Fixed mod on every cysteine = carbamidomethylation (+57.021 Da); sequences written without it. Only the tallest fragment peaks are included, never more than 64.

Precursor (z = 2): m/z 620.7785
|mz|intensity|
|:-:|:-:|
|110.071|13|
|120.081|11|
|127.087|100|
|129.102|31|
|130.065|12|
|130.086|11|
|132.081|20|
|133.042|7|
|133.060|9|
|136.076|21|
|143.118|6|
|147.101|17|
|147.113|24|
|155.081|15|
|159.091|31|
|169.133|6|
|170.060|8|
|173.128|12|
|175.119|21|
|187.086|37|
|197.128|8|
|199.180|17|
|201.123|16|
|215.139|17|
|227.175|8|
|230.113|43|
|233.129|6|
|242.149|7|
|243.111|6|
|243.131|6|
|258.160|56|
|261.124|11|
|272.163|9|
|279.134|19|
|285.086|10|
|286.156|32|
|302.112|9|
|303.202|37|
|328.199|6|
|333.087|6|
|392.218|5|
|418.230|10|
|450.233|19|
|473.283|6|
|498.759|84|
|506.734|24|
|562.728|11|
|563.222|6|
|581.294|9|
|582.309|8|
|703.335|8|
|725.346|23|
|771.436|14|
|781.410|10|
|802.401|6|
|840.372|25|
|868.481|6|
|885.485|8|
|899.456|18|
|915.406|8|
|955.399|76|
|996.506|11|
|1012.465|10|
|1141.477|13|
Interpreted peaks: 129.102 [y1-H2O], 130.086 [y1-NH3], 136.076 [immonium Y], 147.113 [y1], 159.091 [immonium W], 258.160 [a2], 286.156 [b2], 303.202 [y3], 418.230 [y4], 562.728 [y10-NH3^2+], 581.294 [y5], 725.346 [y7], 840.372 [y8], 955.399 [y9], 1141.477 [y10]
Peptide matches:
  VWDDGSYDGVK, high
Elemental formula: C55H77N13O20 | Precursor mass error: +1.3 ppm | Intensity explained: 35% | Bond coverage: 8 of 10 | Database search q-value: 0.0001 | Measured neutral mass: 1239.542 Da | Residues whose order the peaks leave open: G5-S6, G9-V10
Likely co-fragmented peptide: ELPPVDDQVAR (2+, m/z 619.82): 175.119 [y1], 473.283 [y4], 703.335 [y6], 802.401 [y7], 899.456 [y8], 996.506 [y9]

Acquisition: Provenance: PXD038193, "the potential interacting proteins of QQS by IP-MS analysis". Organism: Arabidopsis thaliana. Anthers at flower stages 12-15 were collected; proteins were immunoprecipitated via the FLAG or GFP tag and analysed by LC-MS/MS on an LTQ instrument. Conditions of this sample: material: anthers; time: flower stage 12-15; genotype: QQS overexpression (35S:QQS-GFP); extract: anti-GFP immunoprecipitation. Digest: trypsin. Instrument used: LTQ. Fragmentation used: HCD.